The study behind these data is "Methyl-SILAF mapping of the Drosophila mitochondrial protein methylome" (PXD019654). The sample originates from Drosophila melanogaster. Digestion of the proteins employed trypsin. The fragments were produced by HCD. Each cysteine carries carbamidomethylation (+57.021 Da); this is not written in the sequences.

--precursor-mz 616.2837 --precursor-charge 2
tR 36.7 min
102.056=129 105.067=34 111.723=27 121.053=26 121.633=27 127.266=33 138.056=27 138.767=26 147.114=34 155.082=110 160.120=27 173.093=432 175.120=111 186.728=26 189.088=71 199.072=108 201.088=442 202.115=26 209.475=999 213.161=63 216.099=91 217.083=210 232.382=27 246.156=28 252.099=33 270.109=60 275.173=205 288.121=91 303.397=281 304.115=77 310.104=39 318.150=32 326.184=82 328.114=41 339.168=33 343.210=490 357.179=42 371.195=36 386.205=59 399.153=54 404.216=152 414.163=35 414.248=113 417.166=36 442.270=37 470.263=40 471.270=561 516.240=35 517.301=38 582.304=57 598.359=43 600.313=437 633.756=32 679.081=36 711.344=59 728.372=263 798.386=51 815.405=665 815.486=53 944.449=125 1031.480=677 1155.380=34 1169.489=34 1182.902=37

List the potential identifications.
AESESQEGAPAR
Est. probability: 99%

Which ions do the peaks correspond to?
| m/z | ion |
|---|---|
| 102.056 | imm(E) |
| 173.093 | a2+ |
| 175.120 | y1+ |
| 189.088 | internal ES-CO |
| 199.072 | internal ES-H2O |
| 201.088 | b2+ |
| 216.099 | internal SQ |
| 217.083 | internal ES |
| 246.156 | y2+ |
| 270.109 | b3-H2O+ |
| 288.121 | b3+ |
| 304.115 | internal SES |
| 326.184 | y3-NH3+ |
| 343.210 | y3+ |
| 399.153 | b4-H2O+ |
| 414.248 | y4+ |
| 417.166 | b4+ |
| 471.270 | y5+ |
| 516.240 | y10++ |
| 582.304 | y6-H2O+ |
| 600.313 | y6+ |
| 711.344 | y7-NH3+ |
| 728.372 | y7+ |
| 815.405 | y8+ |
| 944.449 | y9+ |
| 1031.480 | y10+ |